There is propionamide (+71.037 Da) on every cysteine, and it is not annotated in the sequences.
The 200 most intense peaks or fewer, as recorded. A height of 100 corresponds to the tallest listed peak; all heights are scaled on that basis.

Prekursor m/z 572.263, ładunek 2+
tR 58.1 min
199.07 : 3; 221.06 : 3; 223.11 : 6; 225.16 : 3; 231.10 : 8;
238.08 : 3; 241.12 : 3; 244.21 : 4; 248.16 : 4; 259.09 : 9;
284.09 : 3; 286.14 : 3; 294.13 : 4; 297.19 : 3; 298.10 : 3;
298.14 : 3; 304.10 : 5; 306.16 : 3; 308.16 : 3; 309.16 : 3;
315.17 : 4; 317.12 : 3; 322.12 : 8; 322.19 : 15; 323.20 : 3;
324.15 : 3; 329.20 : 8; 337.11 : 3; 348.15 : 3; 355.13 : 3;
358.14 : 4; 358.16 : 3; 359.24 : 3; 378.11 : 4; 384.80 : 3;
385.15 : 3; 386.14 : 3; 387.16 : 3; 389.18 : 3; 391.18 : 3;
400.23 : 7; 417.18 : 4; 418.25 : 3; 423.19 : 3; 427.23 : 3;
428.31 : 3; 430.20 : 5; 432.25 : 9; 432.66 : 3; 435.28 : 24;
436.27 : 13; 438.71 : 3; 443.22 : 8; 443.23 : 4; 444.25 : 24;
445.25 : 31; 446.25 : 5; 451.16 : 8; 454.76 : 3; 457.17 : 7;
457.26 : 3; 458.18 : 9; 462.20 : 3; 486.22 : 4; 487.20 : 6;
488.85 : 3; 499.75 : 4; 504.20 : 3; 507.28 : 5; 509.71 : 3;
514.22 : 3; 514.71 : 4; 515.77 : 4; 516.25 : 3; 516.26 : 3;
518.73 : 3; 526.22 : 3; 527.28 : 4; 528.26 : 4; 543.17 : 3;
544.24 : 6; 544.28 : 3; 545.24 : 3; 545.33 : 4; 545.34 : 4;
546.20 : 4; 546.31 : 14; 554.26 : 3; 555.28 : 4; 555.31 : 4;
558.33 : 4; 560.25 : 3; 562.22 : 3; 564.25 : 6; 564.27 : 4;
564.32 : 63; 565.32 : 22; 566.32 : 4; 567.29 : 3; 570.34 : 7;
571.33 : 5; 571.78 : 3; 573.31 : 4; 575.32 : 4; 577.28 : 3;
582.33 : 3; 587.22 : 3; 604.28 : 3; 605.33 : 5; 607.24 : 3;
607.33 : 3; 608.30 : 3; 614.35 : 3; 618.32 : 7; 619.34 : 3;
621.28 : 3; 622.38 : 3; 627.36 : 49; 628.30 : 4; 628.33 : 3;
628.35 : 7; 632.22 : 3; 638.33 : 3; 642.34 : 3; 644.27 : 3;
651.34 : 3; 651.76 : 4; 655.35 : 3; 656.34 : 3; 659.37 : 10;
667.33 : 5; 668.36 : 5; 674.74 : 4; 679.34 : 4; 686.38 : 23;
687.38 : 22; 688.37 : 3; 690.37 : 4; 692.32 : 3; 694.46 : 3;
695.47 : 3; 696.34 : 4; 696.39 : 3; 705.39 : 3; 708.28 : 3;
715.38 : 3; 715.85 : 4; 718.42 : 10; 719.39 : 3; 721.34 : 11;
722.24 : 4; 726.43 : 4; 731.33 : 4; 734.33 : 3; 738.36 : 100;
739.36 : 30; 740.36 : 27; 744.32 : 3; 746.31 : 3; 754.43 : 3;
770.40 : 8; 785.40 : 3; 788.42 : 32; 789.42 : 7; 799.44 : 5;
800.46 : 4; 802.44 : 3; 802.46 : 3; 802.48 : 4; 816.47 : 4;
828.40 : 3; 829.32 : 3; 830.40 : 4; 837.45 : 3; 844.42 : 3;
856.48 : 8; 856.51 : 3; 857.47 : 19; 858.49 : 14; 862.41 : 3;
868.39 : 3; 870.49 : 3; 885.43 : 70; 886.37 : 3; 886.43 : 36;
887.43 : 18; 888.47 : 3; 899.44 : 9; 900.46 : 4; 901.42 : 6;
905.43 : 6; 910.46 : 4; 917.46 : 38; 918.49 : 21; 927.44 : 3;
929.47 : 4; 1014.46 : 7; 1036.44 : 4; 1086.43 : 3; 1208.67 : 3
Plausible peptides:
1) EEFCEIFR [very high, 99%]
PTMs: only the fixed ones; Molecular formula: C51H74N12O16S; Monoisotopic mass: 1142.5066 Da; Matched intensity: 35%; Bond coverage: 6 of 7; Taxon: Homo sapiens; Cleavage: one end was not made by the enzyme; Stretches of unproven order: F7-R8
Identified fragments: 322.19 is y2 +FR, 435.28 is y3 +I, 564.32 is y4 +E, 738.36 is y5 +C, 885.43 is y6 +F, 443.22 is y6^2+, 1014.46 is y7 +E, 259.09 is b2 +EE, 418.25 is y3-NH3, 546.31 is y4-H2O, 721.34 is y5-NH3, 868.39 is y6-NH3, 231.10 is a2, 451.16 is internal-EFC, 564.25 is internal-FCEI, 323.20 is y2 M+1, 565.32 is y4 M+1, 566.32 is y4 M+2, 739.36 is y5 M+1, 740.36 is y5 M+2, 886.43 is y6 M+1, 887.43 is y6 M+2

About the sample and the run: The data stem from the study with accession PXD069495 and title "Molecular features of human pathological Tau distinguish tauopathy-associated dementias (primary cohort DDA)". This sample is of Homo sapiens origin. Experimental condition: material: cerebral cortex; clinical group: Alzheimer disease; extract: sarkosyl-insoluble fraction. Peptides were produced with trypsin as the protease. Instrument used: timsTOF Pro.